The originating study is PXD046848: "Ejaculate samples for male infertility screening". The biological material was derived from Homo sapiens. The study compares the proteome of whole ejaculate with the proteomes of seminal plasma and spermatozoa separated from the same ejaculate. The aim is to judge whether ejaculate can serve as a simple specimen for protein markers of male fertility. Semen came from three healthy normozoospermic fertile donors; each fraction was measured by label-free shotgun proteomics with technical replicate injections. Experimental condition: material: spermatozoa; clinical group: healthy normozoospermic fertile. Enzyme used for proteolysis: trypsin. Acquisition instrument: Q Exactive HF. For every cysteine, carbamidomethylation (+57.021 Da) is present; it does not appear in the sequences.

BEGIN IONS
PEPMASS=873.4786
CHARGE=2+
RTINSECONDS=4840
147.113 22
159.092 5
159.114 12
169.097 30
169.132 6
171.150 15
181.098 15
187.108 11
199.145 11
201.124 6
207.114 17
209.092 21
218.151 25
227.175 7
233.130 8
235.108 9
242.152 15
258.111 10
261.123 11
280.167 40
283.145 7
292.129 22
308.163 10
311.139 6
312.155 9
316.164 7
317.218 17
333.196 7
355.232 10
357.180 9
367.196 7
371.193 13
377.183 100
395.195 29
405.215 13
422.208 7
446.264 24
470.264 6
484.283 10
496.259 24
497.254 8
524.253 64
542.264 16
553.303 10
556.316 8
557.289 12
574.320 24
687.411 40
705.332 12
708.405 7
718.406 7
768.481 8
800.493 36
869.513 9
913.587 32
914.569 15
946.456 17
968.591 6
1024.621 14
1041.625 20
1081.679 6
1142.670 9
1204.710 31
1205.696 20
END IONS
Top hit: (-17.03)-QPVSFYQLLLQEVAK
Match probability: 0.99
Theoretical neutral mass: 1744.9400 Da
Mass error: +1.5 ppm
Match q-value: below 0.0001
From protein: Fibronectin type III domain-containing protein 8 (FNDC8, Q8TC99)
Location: 205-219
Organism: Homo sapiens
Precursor neutral mass: 1744.943 Da
Marked peaks: y1 = 147.11; y2 = 218.15; y3 = 317.22; y4 = 446.26; y5 = 574.32; y6 = 687.41; y7 = 800.49; y8 = 913.59; y9 = 1041.63; y10 = 1204.71; b2 = 209.09; b3 = 308.16; b4 = 395.20; b5 = 542.26; b6 = 705.33; b8 = 946.46; y2-NH3 = 201.12; y5-H2O = 556.32; y5-NH3 = 557.29; y9-NH3 = 1024.62; b4-H2O = 377.18; b5-H2O = 524.25; a2 = 181.10; a3 = 280.17; internal-VS-CO = 159.11; internal-VS-H2O = 169.10; internal-VS = 187.11; internal-SF-CO = 207.11; internal-LL = 227.18; internal-SF = 235.11; internal-QL = 242.15; internal-QE = 258.11; internal-FY-CO = 283.15; internal-YQ = 292.13; internal-FY = 311.14; internal-QEV = 357.18; internal-LQE = 371.19; internal-YQL = 405.22; internal-LQEV = 470.26; internal-LLQE = 484.28